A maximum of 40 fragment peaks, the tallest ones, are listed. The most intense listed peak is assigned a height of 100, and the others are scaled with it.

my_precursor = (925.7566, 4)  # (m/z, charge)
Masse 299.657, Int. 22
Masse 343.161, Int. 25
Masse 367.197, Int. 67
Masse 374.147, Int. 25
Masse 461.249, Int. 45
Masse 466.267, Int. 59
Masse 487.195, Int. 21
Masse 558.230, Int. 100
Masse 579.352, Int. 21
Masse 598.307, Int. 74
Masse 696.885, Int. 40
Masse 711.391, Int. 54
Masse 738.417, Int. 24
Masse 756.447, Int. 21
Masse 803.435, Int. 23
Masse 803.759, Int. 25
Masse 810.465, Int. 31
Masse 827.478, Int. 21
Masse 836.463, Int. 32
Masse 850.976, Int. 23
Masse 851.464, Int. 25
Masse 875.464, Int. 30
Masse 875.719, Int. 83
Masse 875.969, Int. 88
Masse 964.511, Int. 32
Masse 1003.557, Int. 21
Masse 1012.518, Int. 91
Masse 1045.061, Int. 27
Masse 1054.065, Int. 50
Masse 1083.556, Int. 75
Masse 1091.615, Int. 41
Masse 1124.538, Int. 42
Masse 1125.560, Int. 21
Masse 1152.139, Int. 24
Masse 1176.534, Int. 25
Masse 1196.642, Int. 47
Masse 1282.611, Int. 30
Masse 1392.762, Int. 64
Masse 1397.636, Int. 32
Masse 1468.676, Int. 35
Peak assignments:
1012.518	y_9
1083.556	y_10
598.307	y_5
1392.762	y_13
711.391	y_6
1196.642	y_11
461.249	y_4
696.885	y_13^2+
810.465	y_7
803.435	y_22^3+
299.657	y_5^2+
Assignment: LSPPSGALLQVLDLRDPQFSATPVLASDVIHAQSR as its M+1 isotope
Confidence: 90%
Modified residues: none; Monoisotopic mass: 3697.9792 Da; Explained intensity: 35%; Cleavages seen: 9 of 34; Protein match: Serine/threonine-protein kinase MRCK gamma (CDC42BPG, Q6DT37); Species: Homo sapiens; Measured neutral mass: 3698.997 Da (M+1 peak)

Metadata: This one is from Homo sapiens. Sample details: material: cell line; strain: OVCAR5. Proteins were subjected to digestion with trypsin. Fragmentation method: HCD.